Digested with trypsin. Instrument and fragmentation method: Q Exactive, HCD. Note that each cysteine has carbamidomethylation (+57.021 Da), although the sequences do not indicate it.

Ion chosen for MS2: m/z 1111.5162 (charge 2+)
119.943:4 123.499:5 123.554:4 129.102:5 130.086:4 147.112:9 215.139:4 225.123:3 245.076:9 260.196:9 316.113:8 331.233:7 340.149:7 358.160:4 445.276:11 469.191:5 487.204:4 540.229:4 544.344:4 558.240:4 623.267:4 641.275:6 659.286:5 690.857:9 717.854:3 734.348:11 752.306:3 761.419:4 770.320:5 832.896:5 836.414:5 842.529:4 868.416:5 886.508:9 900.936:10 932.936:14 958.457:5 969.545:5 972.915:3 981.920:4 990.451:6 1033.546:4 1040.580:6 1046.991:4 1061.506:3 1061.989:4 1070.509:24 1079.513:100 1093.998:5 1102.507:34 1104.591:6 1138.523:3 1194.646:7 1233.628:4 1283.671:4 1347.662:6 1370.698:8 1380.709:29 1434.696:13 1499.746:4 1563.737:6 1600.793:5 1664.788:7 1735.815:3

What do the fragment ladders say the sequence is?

The neutral mass calculated from the precursor m/z 1111.5162 and charge 2+ is 2221.018 Da.

y ladder, starting at 19.018 for water plus a proton, read from the C-terminus:
y1 147.112: +128.094 = K
y2 260.196: +113.084 = L/I
y3 331.233: +71.037 = A
y4 445.276: +114.043 = N
y5 544.344: +99.068 = V
y? 886.508: +342.164 = perhaps R + W (order unknown)
y? 1033.546: +147.038 = M(+15.99)
y? 1233.628: +200.082 = perhaps A + E (order unknown)
y? 1347.662: +114.034 = N
y? 1434.696: +87.034 = S
y? 1563.737: +129.041 = E
y? 1664.788: +101.051 = T
y? 1735.815: +71.027 = A
From the last y ion to the intact peptide (MH+): 486.21 = an open gap

b ladder, starting at 1.007 for a proton, read from the N-terminus:
b? 358.160: +357.153 = an open gap
b? 487.204: +129.044 = E
b? 558.240: +71.036 = A
b? 659.286: +101.046 = T

These singly charged ions give only part of the sequence: (357.153 Da)EATESN(200.082 Da)M[Oxidation](342.164 Da)VNALK. Mass does not tell L from I, so L stands for either.

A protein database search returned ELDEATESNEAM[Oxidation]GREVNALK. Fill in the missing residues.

357.153: ELD, 357.154 by calculation
200.082: EA, 200.080 by calculation
342.164: GRE, 342.165 by calculation
Its calculated mass is 2221.017 Da, and the precursor gives 2221.018.

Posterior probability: 99%
Ion assignments: y1-H2O 129.10, y1-NH3 130.09, y1 147.11, a2 215.14, b2-H2O 225.12, int DE 245.08, y2 260.20, int DEA 316.11, y3 331.23, b3-H2O 340.15, b3 358.16, y4 445.28, b4-H2O 469.19, b4 487.20, b5-H2O 540.23, y5 544.34, b5 558.24, b6-H2O 641.28, b6 659.29, y13 2+ 717.85, b7-H2O 770.32, y15 2+ 832.90, y16-CH4SO 2+ 836.41, y16 2+ 868.42, y8 886.51, y17-CH4SO 2+ 900.94, y17 2+ 932.94, y18-CH4SO 2+ 958.46, y9-CH4SO 969.55, b18-H2O 2+ 972.92, b18 2+ 981.92, y18 2+ 990.45, y9 1033.55, y10-CH4SO 1040.58, y19 2+ 1046.99, precursor-CH4SO 2+ 1079.51, precursor-H2O 2+ 1102.51, y11 1233.63, y12-CH4SO 1283.67, y12 1347.66, y13-CH4SO 1370.70, y13 1434.70, y14-CH4SO 1499.75, y14 1563.74, y15-CH4SO 1600.79, y15 1664.79, y16 1735.82